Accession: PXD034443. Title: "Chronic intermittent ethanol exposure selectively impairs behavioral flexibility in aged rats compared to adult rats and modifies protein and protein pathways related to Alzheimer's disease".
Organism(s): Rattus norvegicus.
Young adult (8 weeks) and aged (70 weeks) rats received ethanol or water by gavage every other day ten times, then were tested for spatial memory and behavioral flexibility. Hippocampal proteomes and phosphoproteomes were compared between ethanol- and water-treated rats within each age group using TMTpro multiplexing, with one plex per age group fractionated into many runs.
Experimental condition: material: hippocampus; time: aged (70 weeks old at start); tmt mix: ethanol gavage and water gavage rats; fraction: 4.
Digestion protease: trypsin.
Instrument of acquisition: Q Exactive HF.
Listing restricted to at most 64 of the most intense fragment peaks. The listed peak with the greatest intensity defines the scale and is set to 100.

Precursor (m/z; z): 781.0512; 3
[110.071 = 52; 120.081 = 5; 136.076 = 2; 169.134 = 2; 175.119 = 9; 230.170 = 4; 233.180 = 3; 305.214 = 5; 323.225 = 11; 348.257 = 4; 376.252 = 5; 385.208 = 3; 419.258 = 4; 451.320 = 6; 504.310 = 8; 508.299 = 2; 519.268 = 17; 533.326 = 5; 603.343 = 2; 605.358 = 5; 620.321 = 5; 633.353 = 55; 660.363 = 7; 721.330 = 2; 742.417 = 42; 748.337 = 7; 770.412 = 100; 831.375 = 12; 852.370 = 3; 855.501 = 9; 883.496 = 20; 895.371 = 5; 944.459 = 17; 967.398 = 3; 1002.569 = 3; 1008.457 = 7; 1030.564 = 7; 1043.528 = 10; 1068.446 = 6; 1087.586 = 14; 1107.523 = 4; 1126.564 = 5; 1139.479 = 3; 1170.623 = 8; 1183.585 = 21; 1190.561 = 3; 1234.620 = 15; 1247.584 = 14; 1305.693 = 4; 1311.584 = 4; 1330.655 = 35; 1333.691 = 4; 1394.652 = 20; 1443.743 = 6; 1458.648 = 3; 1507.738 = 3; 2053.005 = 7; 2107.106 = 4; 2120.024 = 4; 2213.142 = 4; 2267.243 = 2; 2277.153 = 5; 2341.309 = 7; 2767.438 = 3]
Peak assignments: immonium H 110.071, immonium F 120.081, y1 175.119, cleaved tag 305.214, a1 348.257, b1 376.252, b2 504.310, y4 519.268, a3 605.358, b3 633.353, a4 742.417, y6 748.337, b4 770.412, y7-CH4SO 831.375, a5 855.501, b5 883.496, y7 895.371, y8-CH4SO 944.459, a6 1002.569, y8 1008.457, b6 1030.564, y9-CH4SO 1043.528, b7 1087.586, y9 1107.523, b8-CH4SO 1170.623, y10-CH4SO 1190.561, b8 1234.620, y11-CH4SO 1247.584, a9 1305.693, y11 1311.584, b9 1333.691, y12-CH4SO 1394.652, y12 1458.648, y13-CH4SO 1507.738
Assignment: [+304.2071]-AQEHIFGM[+15.9949]VLM[+15.9949]NDWSAR
Match confidence: 0.99
Precursor mass error: +0.1 ppm; Share of listed intensity explained: 74%; Protein match: Fumarylacetoacetase (Fah, P25093); Measured neutral mass: 2340.132 Da